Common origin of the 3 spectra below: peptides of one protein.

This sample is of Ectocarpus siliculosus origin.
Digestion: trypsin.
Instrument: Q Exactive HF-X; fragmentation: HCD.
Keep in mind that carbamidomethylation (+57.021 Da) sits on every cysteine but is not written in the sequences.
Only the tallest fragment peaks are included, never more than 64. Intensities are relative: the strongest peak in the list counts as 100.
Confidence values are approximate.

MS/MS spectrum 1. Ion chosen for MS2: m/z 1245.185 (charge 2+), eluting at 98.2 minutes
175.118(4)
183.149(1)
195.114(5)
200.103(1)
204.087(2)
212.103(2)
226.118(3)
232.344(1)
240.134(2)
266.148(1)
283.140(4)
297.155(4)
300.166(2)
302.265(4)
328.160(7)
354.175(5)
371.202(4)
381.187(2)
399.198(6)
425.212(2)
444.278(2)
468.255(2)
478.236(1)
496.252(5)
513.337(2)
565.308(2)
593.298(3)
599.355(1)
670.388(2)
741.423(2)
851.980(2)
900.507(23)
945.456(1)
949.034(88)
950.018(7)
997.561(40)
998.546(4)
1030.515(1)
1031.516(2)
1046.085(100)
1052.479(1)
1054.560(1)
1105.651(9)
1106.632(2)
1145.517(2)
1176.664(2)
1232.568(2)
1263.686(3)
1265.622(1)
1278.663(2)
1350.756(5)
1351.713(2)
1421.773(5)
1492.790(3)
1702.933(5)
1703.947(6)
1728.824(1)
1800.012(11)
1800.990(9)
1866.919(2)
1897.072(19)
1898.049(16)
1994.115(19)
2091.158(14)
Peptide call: AAGAGAPPPPPLAASSAPLTYVMLLR (confidence 99%)
Peak annotations: 1046.085 -> y20 2+, 949.034 -> y18 2+, 997.561 -> b12, 900.507 -> y17 2+, 1994.115 -> y19, 1897.072 -> y18, 2091.158 -> y20, 1800.012 -> y17, 1105.651 -> y9, 328.160 -> b5, 399.198 -> b6, 1703.947 -> y16 isotope, 1421.773 -> y13, 496.252 -> b7, 1350.756 -> y12, 195.114 -> internal PP, 1702.933 -> y16, 175.118 -> y1, 371.202 -> a6, 297.155 -> internal AGAP, 593.298 -> b8, 226.118 -> internal GAP, 851.980 -> y16 2+, 468.255 -> a7, 381.187 -> b6-H2O, 565.308 -> a8, 1176.664 -> y10, 300.166 -> a5, 599.355 -> internal PPPPPL, 266.148 -> internal APP, 478.236 -> b7-H2O, 200.103 -> b3

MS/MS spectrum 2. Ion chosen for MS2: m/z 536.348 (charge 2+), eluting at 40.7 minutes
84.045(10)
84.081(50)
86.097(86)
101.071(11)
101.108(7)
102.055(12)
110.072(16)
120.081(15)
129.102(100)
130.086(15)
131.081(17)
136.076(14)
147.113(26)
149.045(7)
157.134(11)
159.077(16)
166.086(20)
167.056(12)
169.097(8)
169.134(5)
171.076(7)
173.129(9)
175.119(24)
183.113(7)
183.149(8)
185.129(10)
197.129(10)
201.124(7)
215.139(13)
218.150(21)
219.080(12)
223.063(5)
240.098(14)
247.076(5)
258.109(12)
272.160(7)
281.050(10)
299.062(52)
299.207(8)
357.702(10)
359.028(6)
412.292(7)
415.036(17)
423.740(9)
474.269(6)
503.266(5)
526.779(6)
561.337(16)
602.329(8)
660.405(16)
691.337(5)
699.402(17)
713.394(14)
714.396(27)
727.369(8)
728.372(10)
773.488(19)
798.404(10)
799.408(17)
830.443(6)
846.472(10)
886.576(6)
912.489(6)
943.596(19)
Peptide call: KGILVTTALR (confidence 99%)
Peak annotations: 86.097 -> Imm-L/I, 84.081 -> Imm-K-NH3, 175.119 -> y1, 773.488 -> y7, 943.596 -> y9, 660.405 -> y6, 561.337 -> y5, 299.207 -> b3, 169.097 -> b2-NH3, 101.108 -> a1, 412.292 -> b4, 886.576 -> y8

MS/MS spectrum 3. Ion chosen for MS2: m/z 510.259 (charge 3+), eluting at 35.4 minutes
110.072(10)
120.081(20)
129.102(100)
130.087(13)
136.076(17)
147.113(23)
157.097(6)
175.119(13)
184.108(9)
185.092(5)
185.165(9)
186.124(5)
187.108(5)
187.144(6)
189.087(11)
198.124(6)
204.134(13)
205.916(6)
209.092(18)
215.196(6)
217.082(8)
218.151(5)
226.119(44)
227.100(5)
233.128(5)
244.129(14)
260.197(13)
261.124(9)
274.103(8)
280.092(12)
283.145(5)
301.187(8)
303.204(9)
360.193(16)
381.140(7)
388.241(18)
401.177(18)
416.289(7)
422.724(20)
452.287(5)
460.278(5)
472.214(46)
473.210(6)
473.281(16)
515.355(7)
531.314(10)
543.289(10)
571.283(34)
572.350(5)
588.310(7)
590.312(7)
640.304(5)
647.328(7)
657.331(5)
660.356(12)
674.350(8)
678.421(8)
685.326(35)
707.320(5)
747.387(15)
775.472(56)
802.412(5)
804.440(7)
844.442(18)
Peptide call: REDAVNPSEAAELK (confidence 99%)
Peak annotations: 129.102 -> y1-H2O, 472.214 -> b4, 685.326 -> b6, 571.283 -> b5, 147.113 -> y1, 422.724 -> y8 2+, 401.177 -> b3, 844.442 -> y8, 747.387 -> y7, 130.087 -> y1-NH3, 260.197 -> y2, 660.356 -> y6, 543.289 -> a5, 531.314 -> y5, 657.331 -> a6, 460.278 -> y4
Probably co-isolated: DKPYVLVGK/2 at m/z 509.80, with 204.134 -> y2, 244.129 -> b2, 303.204 -> y3, 416.289 -> y4, 515.355 -> y5, 678.421 -> y6, 775.472 -> y7

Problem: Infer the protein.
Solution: ABC1 atypical kinase-like domain-containing protein (Esi_0018_0015, D7FNF4).

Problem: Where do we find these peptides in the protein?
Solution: KGILVTTALR (565-574), REDAVNPSEAAELK (664-677), AAGAGAPPPPPLAASSAPLTYVMLLR (784-809).

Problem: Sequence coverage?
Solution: Covered: 50 of 933 residues = 5%.